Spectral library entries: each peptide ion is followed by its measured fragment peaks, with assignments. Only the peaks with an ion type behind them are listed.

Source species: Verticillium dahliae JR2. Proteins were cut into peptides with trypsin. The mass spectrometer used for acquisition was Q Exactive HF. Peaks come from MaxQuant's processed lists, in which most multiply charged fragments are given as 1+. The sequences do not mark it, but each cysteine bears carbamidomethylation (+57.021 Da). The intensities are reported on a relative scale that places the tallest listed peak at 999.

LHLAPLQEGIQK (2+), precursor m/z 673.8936
101.072 (19) (immonium Q)
110.072 (174) (immonium H)
129.102 (88) (y1-H2O)
130.086 (18) (y1-NH3)
147.113 (20) (y1)
223.155 (194) (a2)
242.150 (22) (int(LQ))
251.150 (999) (b2)
257.161 (24) (y2-H2O)
258.145 (69) (y2-NH3)
275.170 (31) (y2)
322.187 (54) (int(HLA))
339.202 (66) (int(PLQ))
346.224 (34) (b3-H2O)
364.234 (486) (b3)
435.272 (146) (b4)
445.278 (116) (y4)
468.244 (32) (int(PLQE))
525.267 (63) (int(PLQEG))
574.315 (84) (y5)
638.349 (57) (int(PLQEGI))
702.372 (56) (y6)
912.518 (592) (y8)
983.554 (404) (y9)
1096.638 (347) (y10)
1233.694 (84) (y11)
ID confidence: firm

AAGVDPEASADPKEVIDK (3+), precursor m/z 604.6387
129.103 (940) (y1-H2O)
130.087 (100) (y1-NH3)
143.082 (470) (b2)
147.113 (178) (y1)
157.098 (143) (int(GV))
199.109 (145) (int(PE-CO))
200.104 (512) (b3)
226.157 (128) (int(PK))
227.103 (389) (int(PE))
262.140 (241) (y2)
272.126 (220) (int(GVD))
298.140 (138) (int(PEA))
342.129 (238) (int(DPE))
375.224 (170) (y3)
414.745 (141) (y7^2)
474.292 (129) (y4)
571.238 (231) (int(PEASAD))
699.856 (446) (y13^2)
828.490 (999) (y7)
943.525 (187) (y8)
1014.537 (121) (y9)
1101.594 (145) (y10)
1172.609 (173) (y11)
ID confidence: firm

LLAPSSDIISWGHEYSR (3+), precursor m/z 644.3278
141.103 (52) (int(AP-CO))
157.097 (80) (int(PS-CO))
159.092 (79) (immonium W)
169.097 (24) (int(AP))
175.119 (69) (y1)
185.092 (69) (int(PS))
199.181 (610) (a2)
201.124 (25) (int(IS))
227.175 (487) (b2)
262.151 (26) (y2)
290.099 (81) (int(SSD))
298.213 (80) (b3)
316.149 (56) (int(SDI))
387.151 (300) (int(PSSD))
403.185 (24) (int(SSDI))
425.214 (78) (y3)
500.235 (172) (int(PSSDI))
554.257 (123) (y4)
567.771 (30) (y9^2)
624.312 (23) (y10^2)
691.316 (102) (y5)
748.335 (359) (y6)
852.904 (83) (y15^2)
934.418 (289) (y7)
1021.451 (999) (y8)
1134.535 (272) (y9)
1247.612 (81) (y10)
1449.667 (50) (y12)
1536.713 (98) (y13)
1633.761 (277) (y14)
ID confidence: firm

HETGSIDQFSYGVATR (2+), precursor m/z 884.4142
175.119 (68) (y1)
207.113 (28) (int(FS-CO))
217.097 (22) (int(FS-H2O))
235.107 (46) (int(FS))
239.114 (224) (a2)
249.099 (132) (b2-H2O)
267.109 (605) (b2)
276.168 (15) (y2)
347.204 (62) (y3)
368.155 (61) (b3)
425.173 (22) (b4)
503.296 (60) (y5)
597.301 (16) (a6)
607.281 (23) (b6-H2O)
625.295 (22) (b6)
666.358 (46) (y6)
740.319 (66) (b7)
753.392 (117) (y7)
868.385 (17) (b8)
875.406 (127) (p-H2O^2)
900.455 (146) (y8)
1011.478 (20) (y9-NH3)
1028.512 (249) (y9)
1143.542 (238) (y10)
1256.623 (98) (y11)
1343.667 (84) (y12)
1400.683 (226) (y13)
1483.717 (51) (y14-H2O)
1484.703 (45) (y14-NH3)
1501.730 (999) (y14)
1612.738 (17) (y15-H2O)
1630.769 (260) (y15)
1767.833 (831) (p)
ID confidence: firm

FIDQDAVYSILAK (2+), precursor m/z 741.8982
120.081 (955) (immonium F)
129.103 (147) (y1-H2O)
130.086 (27) (y1-NH3)
136.076 (80) (immonium Y)
147.113 (72) (y1)
201.124 (190) (y2-NH3)
218.149 (118) (y2)
227.176 (40) (int(IL))
229.118 (70) (int(ID))
233.165 (999) (a2)
244.092 (140) (int(DQ))
261.159 (270) (b2)
286.140 (26) (int(DAV))
331.234 (186) (y3)
359.121 (150) (int(DQD))
376.186 (94) (b3)
430.155 (94) (int(DQDA))
444.318 (70) (y4)
531.350 (181) (y5)
694.414 (370) (y6)
793.487 (155) (y7)
864.519 (196) (y8)
979.545 (297) (y9)
1107.596 (84) (y10)
1222.630 (639) (y11)
ID confidence: firm

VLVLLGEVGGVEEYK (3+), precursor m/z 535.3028
129.103 (137) (y1-H2O)
130.086 (42) (y1-NH3)
136.076 (63) (immonium Y)
147.113 (71) (y1)
157.097 (40) (int(VG))
185.165 (316) (a2)
187.071 (81) (int(GE))
199.180 (55) (int(LL-CO))
201.124 (42) (int(EV-CO))
213.160 (348) (b2)
214.118 (52) (int(VGG))
227.176 (51) (int(LL))
229.118 (50) (int(EV))
259.091 (65) (int(EE))
286.140 (64) (int(GEV))
292.166 (19) (y2-H2O)
300.156 (56) (int(LGE))
310.176 (262) (y2)
312.228 (221) (b3)
326.244 (137) (int(LVL))
343.161 (44) (int(GEVG))
383.264 (43) (int(VLLG))
397.316 (45) (a4)
399.224 (72) (int(LGEV))
413.239 (20) (int(LLGE))
421.209 (88) (y3-H2O)
425.312 (159) (b4)
439.220 (81) (y3)
439.327 (52) (int(LVLL))
538.393 (35) (b5)
550.250 (67) (y4-H2O)
568.261 (278) (y4)
595.418 (50) (b6)
667.332 (70) (y5)
724.343 (186) (y6)
724.466 (66) (b7)
781.374 (999) (y7)
880.441 (123) (y8)
1066.503 (154) (y10)
1179.580 (49) (y11)
ID confidence: firm